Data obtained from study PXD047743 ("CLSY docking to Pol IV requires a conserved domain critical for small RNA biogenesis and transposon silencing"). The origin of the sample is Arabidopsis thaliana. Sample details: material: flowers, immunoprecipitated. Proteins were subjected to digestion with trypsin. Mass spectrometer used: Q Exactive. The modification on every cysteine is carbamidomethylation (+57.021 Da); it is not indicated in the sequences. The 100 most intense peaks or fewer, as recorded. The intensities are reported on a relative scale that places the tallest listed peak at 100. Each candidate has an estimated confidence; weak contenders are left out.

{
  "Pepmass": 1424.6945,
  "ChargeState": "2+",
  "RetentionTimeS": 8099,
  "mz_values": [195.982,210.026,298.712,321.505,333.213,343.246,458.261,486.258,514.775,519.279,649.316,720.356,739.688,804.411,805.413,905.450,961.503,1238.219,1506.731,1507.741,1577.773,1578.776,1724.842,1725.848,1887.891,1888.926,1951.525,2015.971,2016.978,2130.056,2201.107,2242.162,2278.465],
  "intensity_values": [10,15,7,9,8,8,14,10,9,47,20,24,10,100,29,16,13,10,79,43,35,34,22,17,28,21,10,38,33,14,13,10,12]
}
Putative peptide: ASDVLYALGAYFAPTTNSTTPSTPSTSK
Chance of being right: 90%
Alternative assignments: -
Modified residues: none
Theoretical neutral mass: 2847.3814 Da
Precursor mass error: -2.5 ppm
Bonds covered: 11 of 27
Residues whose order the peaks leave open: A1-L5, G9-A10, P14-T19, P21-T23, P24-K28
Fragment ions: 458.261 a5, 486.258 b5, 519.279 y5, 649.316 b6, 720.356 b7, 804.411 y8, 805.413 y8 M+1, 905.450 y9, 961.503 b10, 1506.731 y15, 1507.741 y15 M+1, 1577.773 y16, 1578.776 y16 M+1, 1724.842 y17, 1725.848 y17 M+1, 1887.891 y18, 2015.971 y20, 2016.978 y20 M+1